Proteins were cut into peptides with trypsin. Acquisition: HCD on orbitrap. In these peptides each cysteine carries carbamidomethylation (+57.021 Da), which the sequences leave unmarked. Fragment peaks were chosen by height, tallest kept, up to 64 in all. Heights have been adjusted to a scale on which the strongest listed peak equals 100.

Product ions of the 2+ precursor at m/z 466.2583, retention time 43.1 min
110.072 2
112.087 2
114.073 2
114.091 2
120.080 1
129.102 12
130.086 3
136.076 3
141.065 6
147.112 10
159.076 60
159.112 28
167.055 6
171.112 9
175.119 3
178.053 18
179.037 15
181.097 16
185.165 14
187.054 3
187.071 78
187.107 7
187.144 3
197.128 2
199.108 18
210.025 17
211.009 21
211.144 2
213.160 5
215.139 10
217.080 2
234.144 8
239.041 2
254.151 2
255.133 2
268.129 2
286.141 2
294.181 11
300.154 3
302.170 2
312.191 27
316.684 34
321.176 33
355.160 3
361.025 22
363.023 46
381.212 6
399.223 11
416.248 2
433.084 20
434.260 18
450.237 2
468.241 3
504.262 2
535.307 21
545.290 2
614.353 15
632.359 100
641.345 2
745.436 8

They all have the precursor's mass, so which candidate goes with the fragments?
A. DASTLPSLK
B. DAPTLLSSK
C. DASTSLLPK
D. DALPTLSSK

D fits best.

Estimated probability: 0.99
Assignments: y1 at 147.112 | y2 at 234.144 | y3 at 321.176 | y4 at 434.260 | y5 at 535.307 | y6 at 632.359 | y6++ at 316.684 | y7 at 745.436 | b2 at 187.071 | b3 at 300.154 | y1-H2O at 129.102 | y1-NH3 at 130.086 | y4-H2O at 416.248 | y6-H2O at 614.353 | a2 at 159.076 | int(PT-CO) at 171.112 | int(PT-H2O) at 181.097 | int(TL-CO) at 187.144 | int(TL-H2O) at 197.128 | int(PT) at 199.108 | int(LP) at 211.144 | int(TL) at 215.139 | int(LPT-H2O) at 294.181 | int(TLS) at 302.170 | int(LPT) at 312.191 | int(PTLS) at 399.223